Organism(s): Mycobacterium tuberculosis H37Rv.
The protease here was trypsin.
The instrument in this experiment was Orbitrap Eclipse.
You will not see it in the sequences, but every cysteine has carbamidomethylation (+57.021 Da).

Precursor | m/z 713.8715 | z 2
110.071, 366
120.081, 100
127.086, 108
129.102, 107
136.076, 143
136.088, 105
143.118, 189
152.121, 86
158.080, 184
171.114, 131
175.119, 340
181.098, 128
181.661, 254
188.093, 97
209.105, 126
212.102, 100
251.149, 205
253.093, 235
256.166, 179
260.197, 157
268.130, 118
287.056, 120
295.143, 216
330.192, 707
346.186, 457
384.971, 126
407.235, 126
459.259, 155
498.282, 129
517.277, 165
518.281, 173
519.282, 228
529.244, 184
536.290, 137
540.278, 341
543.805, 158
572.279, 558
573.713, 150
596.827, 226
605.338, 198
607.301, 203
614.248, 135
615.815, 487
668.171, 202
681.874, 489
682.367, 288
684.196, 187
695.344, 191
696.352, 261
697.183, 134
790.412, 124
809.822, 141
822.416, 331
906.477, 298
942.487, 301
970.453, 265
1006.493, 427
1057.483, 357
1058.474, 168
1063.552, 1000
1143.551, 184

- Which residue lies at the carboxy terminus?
  The residue is lysine (K).

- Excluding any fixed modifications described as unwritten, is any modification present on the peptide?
  Yep: oxidation on M11.

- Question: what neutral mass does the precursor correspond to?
  1425.728 Da, from (m/z − 1.00728) × 2.

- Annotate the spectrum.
  260.197 -> y2 | 407.235 -> y3 | 605.338 -> y5 | 790.412 -> y7 | 1006.493 -> y9 | 1143.551 -> y10 | 572.279 -> y10++ | 171.114 -> b2 | 536.290 -> b5 | 822.416 -> b8 | 129.102 -> y1-H2O | 540.278 -> y10-CH4SO++ | 518.281 -> b5-H2O | 143.118 -> a2 | 681.874 -> prec-CH4SO++ | 110.071 -> H immonium

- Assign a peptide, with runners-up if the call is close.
  AVLHDTANPTM(+15.99)LK [very high, 99%]